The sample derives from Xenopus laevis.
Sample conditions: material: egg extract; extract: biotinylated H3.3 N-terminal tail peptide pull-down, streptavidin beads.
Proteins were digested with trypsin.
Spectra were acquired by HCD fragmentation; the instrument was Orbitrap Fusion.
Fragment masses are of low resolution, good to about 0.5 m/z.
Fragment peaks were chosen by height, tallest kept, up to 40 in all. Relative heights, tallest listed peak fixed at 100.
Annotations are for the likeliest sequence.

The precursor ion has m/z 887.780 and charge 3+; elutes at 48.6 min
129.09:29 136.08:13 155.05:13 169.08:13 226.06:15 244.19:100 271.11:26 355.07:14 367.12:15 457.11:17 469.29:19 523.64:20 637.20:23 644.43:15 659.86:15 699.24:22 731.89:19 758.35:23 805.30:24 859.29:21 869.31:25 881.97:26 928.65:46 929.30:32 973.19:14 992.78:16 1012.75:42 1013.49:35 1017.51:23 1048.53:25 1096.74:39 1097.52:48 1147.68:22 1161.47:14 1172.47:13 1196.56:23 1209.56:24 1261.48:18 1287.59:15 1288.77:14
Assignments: 129.09: y(1)-H2O, 136.08: b(3)++, 244.19: y(2), 271.11: b(3), 355.07: y(3)-H2O, 469.29: b(5), 637.20: b(7), 644.43: y(12)++, 699.24: y(7), 731.89: y(21)+++, 758.35: y(14)++, 805.30: b(9), 881.97: precursor-H2O+++, 928.65: y(17)++, 1012.75: y(19)++, 1017.51: b(20)++, 1048.53: y(20)++, 1097.52: y(21)++, 1147.68: y(22)++, 1172.47: y(11), 1196.56: y(23)++, 1209.56: b(24)++, 1261.48: b(13), 1287.59: y(12), 1288.77: y(12) M+1
Sequences that fit: {"KAAPTPAPAPEDDLDESEKALAAEPK": 0.95}
Modified residues: none | Molecular formula: C115H185N29O43 | Explained intensity: 69% | Cleavages seen: 13 of 25 | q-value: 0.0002 | Order taken from the database: K1-A3, P8-A9, P10-D12, E16-K19, L21-E24, P25-K26